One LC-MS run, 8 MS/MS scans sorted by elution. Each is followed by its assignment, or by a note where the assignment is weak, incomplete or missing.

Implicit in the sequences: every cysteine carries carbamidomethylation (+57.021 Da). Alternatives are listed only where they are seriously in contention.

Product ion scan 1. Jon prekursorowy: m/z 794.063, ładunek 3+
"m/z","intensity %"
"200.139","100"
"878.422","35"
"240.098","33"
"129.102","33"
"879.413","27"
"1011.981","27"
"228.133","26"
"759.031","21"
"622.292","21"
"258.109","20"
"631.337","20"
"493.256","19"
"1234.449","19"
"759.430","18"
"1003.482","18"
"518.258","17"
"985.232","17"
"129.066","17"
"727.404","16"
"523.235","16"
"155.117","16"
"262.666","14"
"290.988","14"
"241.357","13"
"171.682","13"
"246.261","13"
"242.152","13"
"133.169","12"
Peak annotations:
mz,ion
518.26,y(4)
631.34,y(5) +L
759.43,y(6) +K
1011.98,y(16)^2+
228.13,b(2) +NI
493.26,b(4) +QH
622.29,b(5) +E
878.42,b(7) +QQ
129.10,y(1)-18
1003.48,y(16)-17^2+
200.14,a(2)
240.10,int EQ-18
258.11,int EQ
Sequence: NIQHEQQIQEQQDKLNQEK via the M+2 peak (90%)
Mods: none
Protein: cAMP-inducible prespore protein D7 (D7, P54682)

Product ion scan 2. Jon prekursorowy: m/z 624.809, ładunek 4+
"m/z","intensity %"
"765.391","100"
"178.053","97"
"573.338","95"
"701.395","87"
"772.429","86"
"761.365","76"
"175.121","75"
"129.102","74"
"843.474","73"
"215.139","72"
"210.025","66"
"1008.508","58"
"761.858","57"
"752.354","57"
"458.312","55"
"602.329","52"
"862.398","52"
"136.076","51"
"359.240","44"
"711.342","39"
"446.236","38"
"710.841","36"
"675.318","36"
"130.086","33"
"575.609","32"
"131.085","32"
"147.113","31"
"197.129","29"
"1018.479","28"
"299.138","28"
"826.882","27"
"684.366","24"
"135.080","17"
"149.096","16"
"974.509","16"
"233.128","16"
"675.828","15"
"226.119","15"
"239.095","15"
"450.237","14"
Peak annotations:
mz,ion
175.12,y(1) +R
359.24,y(3) +AL
458.31,y(4) +V
573.34,y(5) +D
701.40,y(6) +Q
772.43,y(7) +A
843.47,y(8) +A
974.51,y(9) +M
1018.48,b(9)
675.32,b(12)^2+ +PYA
710.84,b(13)^2+ +A
761.37,b(14)^2+ +T
826.88,b(15)^2+ +M
862.40,b(16)^2+ +A
684.37,y(6)-17
752.35,b(14)-18^2+
136.08,immonium Y
711.34,b(13)^2+ iso1
Sequence: VKTDRDESSPYAATMAAQDVALR via the M+1 peak (98%)
Mods: none
Protein: Small ribosomal subunit protein uS11 (rps14, Q54EG3)

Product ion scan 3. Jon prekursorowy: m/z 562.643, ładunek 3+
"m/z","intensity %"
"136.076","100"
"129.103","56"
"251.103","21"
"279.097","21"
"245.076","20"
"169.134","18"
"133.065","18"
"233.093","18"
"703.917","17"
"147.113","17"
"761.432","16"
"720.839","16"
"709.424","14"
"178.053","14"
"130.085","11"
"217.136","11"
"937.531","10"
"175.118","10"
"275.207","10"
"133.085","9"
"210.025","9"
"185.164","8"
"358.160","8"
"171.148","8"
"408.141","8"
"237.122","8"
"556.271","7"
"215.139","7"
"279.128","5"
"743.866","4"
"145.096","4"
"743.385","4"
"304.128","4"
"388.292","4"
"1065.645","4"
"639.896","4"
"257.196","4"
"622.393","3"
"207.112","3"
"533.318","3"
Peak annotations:
mz,ion
147.11,y(1) +K
275.21,y(2) +K
388.29,y(3) +I
622.39,y(5) +SF
709.42,y(6) +S
937.53,y(8) +EV
1065.65,y(9) +K
533.32,y(9)^2+
703.92,y(12)^2+ +EIV
761.43,y(13)^2+ +D
279.10,b(2) +YD
408.14,b(3) +E
129.10,y(1)-18
130.09,y(1)-17
257.20,y(2)-18
251.10,a(2)
245.08,int DE
358.16,int DEI
136.08,immonium Y
Sequence: YDEIVKEVSSFIKK via the M+1 peak (99%)
Mods: none

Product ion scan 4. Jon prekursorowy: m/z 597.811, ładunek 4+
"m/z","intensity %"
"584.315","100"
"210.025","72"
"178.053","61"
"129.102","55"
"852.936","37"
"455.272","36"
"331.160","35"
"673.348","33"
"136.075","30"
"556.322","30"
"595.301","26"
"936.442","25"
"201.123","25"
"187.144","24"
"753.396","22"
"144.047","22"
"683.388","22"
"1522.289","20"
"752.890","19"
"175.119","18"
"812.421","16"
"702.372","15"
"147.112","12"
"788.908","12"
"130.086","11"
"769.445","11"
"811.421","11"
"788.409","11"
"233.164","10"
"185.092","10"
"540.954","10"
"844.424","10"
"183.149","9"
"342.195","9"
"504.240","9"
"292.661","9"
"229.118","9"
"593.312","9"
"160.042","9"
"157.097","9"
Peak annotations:
mz,ion
147.11,y(1) +K
556.32,y(4) +YVF
595.30,y(10)^2+
702.37,y(12)^2+ +TL
752.89,y(13)^2+ +T
788.41,y(14)^2+ +A
852.94,y(15)^2+ +E
455.27,b(4)
584.32,b(5) +E
292.66,b(5)^2+
683.39,b(6) +V
342.20,b(6)^2+
812.42,b(7) +E
129.10,y(1)-18
130.09,y(1)-17
844.42,y(15)-17^2+
593.31,precursor-17^4+
201.12,int EV-28
229.12,int EV
136.08,immonium Y
753.40,y(13)^2+ iso1
788.91,y(14)^2+ iso1
Sequence: RIGQEVEATTLGDEFKGYVFK via the M+1 peak (90%)
Mods: none
Protein: Small ribosomal subunit protein eS6 (rps6, Q54UU3)

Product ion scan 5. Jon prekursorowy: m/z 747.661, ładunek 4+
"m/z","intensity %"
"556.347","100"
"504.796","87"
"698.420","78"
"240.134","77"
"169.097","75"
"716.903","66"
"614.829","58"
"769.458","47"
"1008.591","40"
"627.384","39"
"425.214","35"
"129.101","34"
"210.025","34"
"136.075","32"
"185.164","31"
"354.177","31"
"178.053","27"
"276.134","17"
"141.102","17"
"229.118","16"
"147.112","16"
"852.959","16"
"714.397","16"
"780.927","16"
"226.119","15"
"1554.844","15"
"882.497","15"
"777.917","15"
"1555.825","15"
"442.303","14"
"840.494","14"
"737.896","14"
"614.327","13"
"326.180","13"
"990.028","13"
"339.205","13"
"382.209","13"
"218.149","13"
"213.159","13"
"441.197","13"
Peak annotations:
mz,ion
147.11,y(1) +K
218.15,y(2) +A
556.35,y(6)
627.38,y(7) +A
698.42,y(8) +A
769.46,y(9) +A
840.49,y(10) +A
1008.59,y(12) +PA
504.80,y(12)^2+
716.90,y(18)^2+
780.93,y(20)^2+ +GA
852.96,y(22)^2+ +GS
442.30,b(4)
882.50,b(8)
1554.84,b(16)
777.92,b(16)^2+
990.03,b(22)^2+
129.10,y(1)-18
141.10,int AP-28
169.10,int AP
226.12,int GAP
229.12,int DI
240.13,int APA
339.21,int PAAV
354.18,int PAGGA
382.21,int PAAAA
425.21,int PAGGAA
441.20,int PDID
Sequence: KLSIPDIDLSSLGSGAPAGGAAPAAAAAPAAVAK via the M+1 peak (90%)
Mods: none
Protein: Uncharacterized protein (DDB_G0274407, Q86KA1)

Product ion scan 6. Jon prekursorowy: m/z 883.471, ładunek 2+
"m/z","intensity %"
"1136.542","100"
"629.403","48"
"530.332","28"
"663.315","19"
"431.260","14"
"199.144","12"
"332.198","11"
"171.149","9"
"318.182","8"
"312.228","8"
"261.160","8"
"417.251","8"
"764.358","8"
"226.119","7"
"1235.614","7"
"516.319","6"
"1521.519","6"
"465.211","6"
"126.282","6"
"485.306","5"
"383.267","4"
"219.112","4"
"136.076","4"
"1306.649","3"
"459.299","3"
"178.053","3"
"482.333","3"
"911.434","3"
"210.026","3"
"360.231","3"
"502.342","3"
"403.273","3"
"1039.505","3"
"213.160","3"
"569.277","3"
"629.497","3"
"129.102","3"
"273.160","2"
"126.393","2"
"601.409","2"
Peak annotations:
mz,ion
465.21,y(4)
663.32,y(6) +PT
764.36,y(7) +T
911.43,y(8) +F
1039.51,y(10) +GA
1136.54,y(11) +P
1235.61,y(12) +V
1306.65,y(13) +A
199.14,b(2) +VV
312.23,b(3) +L
459.30,b(4) +F
530.33,b(5) +A
629.40,b(6) +V
129.10,y(1)-18
171.15,a(2)
502.34,a(5)
601.41,a(6)
213.16,int VL
219.11,int FA
226.12,int PGA
261.16,int LF
318.18,int FAV
332.20,int LFA
360.23,int VLF
Sequence: VVLFAVPGAFTPTCSAK via the M+1 peak (99%)
Mods: only the fixed ones
Protein: Thioredoxin domain-containing protein (prdx5, Q54N76)

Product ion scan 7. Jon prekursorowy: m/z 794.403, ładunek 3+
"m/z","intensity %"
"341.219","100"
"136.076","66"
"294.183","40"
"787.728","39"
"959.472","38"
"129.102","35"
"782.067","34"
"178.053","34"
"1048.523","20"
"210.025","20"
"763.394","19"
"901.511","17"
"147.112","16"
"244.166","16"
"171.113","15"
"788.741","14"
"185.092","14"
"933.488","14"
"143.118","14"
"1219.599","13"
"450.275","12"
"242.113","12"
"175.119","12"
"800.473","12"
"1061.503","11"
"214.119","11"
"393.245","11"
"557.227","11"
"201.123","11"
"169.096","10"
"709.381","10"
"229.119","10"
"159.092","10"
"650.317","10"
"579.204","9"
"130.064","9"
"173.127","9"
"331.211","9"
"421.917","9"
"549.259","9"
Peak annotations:
mz,ion
147.11,y(1) +K
294.18,y(2) +F
393.25,y(3) +V
450.28,y(4) +G
709.38,y(6) +CV
959.47,y(8) +YS
650.32,b(6)
763.39,b(7) +I
933.49,b(9) +GI
1048.52,b(10) +D
129.10,y(1)-18
787.73,precursor-18^3+
136.08,immonium Y
Sequence: KDYGSVIGIDLGTTYSCVGVFK via the M+2 peak (90%)
Mods: only the fixed ones
Protein: Luminal-binding protein 2 (bip2, Q8T869)

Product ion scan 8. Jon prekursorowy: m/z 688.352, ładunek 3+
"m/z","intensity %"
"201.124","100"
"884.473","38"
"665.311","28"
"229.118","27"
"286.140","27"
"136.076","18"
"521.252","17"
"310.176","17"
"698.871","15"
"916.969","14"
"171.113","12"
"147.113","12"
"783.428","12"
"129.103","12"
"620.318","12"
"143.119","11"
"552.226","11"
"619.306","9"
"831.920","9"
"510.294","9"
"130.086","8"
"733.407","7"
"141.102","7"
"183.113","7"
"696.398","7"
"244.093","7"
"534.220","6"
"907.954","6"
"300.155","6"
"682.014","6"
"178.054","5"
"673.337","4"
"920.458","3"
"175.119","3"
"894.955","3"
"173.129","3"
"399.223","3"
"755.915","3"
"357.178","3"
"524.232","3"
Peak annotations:
mz,ion
175.12,y(1) +R
521.25,y(5)
620.32,y(6) +V
733.41,y(7) +L
244.09,b(3) +DAG
357.18,b(4) +L
682.01,precursor-18^3+
Sequence: DAGLSTSEINEVILVGGMTR via the M+1 peak (65%) / DAGLSTSEIN(+0.98)EVILVGGMTR (25%)
Either deamidation, or the instrument picked a heavier isotope.
Protein: Heat shock 70 kDa protein, mitochondrial (mhsp70, Q8I0H7)

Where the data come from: The sample was taken from Dictyostelium discoideum. The sample was digested using trypsin. Tandem mass spectra were obtained on Q Exactive Plus by means of HCD fragmentation.